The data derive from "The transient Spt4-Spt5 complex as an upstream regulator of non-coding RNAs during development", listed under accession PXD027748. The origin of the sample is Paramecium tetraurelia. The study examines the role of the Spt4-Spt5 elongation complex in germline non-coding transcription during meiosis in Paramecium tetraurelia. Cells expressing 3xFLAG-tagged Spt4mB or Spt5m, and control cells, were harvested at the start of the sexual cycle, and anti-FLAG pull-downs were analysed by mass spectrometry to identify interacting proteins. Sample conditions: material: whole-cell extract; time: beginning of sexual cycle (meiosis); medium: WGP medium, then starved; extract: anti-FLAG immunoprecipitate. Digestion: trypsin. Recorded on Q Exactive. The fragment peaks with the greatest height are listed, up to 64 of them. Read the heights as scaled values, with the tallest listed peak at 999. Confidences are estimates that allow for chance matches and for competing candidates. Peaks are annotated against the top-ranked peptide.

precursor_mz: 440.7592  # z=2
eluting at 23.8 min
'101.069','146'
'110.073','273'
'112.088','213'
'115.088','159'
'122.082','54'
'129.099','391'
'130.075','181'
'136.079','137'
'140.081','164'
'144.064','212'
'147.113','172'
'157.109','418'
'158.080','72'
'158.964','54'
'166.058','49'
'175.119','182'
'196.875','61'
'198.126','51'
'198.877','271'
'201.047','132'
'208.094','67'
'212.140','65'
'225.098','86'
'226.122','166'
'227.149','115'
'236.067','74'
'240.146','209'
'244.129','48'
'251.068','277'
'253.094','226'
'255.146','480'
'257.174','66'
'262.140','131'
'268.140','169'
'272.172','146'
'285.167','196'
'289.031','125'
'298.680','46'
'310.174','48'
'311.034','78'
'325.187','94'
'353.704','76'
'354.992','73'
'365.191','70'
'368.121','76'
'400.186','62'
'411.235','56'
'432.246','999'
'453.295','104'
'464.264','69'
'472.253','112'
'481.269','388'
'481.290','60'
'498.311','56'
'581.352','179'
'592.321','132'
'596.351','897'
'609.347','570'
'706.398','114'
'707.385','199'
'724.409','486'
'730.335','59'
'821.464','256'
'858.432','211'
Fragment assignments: 175.119 is y1 +R, 272.172 is y2 +P, 596.351 is y5 +PVQ, 298.680 is y5 2+, 724.409 is y6 +Q, 285.167 is b2 +RQ, 481.290 is b4 +PV, 609.347 is b5 +Q, 706.398 is b6 +P, 353.704 is b6 2+, 157.109 is y1-H2O, 255.146 is y2-NH3, 707.385 is y6-NH3, 268.140 is b2-NH3, 365.191 is b3-NH3, 464.264 is b4-NH3, 592.321 is b5-NH3, 257.174 is a2, 453.295 is a4, 581.352 is a5, 432.246 is p-NH3 2+, 325.187 is internal-QPV, 112.088 is imm. R-NH3
Sequence: RQPVQPR
Certainty: 0.98
Formula: C37H65N15O10
Calculated monoisotopic mass: 879.5039 Da
Error: -0.0 ppm
Bonds covered: 5 of 6
Residues the ladder does not order: P3-V4